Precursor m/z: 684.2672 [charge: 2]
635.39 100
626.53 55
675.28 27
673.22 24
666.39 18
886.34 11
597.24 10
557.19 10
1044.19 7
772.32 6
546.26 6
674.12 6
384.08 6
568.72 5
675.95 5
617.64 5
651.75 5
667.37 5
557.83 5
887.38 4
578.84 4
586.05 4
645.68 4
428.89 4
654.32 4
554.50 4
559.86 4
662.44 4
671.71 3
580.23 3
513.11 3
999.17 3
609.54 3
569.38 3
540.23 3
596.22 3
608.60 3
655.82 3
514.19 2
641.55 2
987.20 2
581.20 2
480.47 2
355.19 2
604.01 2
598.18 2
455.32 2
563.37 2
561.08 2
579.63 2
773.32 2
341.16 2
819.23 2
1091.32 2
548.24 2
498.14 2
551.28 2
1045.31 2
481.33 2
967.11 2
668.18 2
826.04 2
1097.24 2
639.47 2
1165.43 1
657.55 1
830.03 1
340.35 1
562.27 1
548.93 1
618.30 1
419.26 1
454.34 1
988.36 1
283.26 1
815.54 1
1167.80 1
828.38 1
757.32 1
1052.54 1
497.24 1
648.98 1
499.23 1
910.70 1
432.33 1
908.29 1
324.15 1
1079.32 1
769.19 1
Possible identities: {"VGS[Phospho]GTNVC[Carbamidomethyl]ELHD": "fairly confident, 95%"}
Mods: phosphorylation on S3 and carbamidomethylation on C8
Chemical formula: C51H83N16O24PS
Theoretical neutral mass: 1366.5224 Da
Mass error: -1.9 ppm
Intensity explained: 46%
Bonds covered: 3 of 11
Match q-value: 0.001
Protein's organism: Mus musculus
Order taken from the database: V1-N6, E9-D12
Assigned peaks:
635.39 → precursor-H3PO4++
675.28 → precursor-H2O++
673.22 → y5
886.34 → y7 or b9-H3PO4
597.24 → b7-H3PO4
557.19 → y10-H3PO4++
772.32 → y6
674.12 → y5 isotope
568.72 → b11-H3PO4++
513.11 → y4
596.22 → b6
598.18 → b7-H3PO4 isotope
773.32 → y6 isotope
757.32 → b8-H3PO4

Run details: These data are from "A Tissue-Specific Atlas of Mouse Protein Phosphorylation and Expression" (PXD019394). The specimen is from Mus musculus. Sample details: run type: fraction series; material: testis; extract: phosphopeptides, SCX-IMAC enrichment; fraction: 4. Digestion was done with trypsin. Acquisition details: instrument LTQ Orbitrap, fragmentation CID. Low-resolution MS/MS; allow 0.5 m/z on fragment masses.